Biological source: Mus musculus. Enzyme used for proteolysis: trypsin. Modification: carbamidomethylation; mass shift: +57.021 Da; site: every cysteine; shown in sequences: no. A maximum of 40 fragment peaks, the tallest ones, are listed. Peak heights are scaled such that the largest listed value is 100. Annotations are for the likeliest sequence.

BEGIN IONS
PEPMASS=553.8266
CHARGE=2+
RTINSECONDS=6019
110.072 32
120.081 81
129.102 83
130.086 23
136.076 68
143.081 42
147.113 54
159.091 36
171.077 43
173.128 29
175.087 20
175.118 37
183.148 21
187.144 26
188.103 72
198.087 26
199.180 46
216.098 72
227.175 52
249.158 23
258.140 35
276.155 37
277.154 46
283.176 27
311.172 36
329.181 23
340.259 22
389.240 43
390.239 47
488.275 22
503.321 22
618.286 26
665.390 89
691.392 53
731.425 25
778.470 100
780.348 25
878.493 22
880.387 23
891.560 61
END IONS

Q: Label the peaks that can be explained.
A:
147.113	y1 +K
276.155	y2 +E
389.240	y3 +L
665.390	y5 +IY
778.470	y6 +I
891.560	y7 +L
216.098	b2 +NT
329.181	b3 +L
129.102	y1-H2O
130.086	y1-NH3
198.087	b2-H2O
311.172	b3-H2O
188.103	a2
199.180	LI-CO internal
227.175	LI internal
249.158	IY-CO internal
277.154	IY internal
340.259	LII internal
390.239	IIY internal
503.321	LIIY internal
136.076	Imm-Y

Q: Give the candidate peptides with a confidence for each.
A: NTLIIYLEK
Conf.: near certain, 99%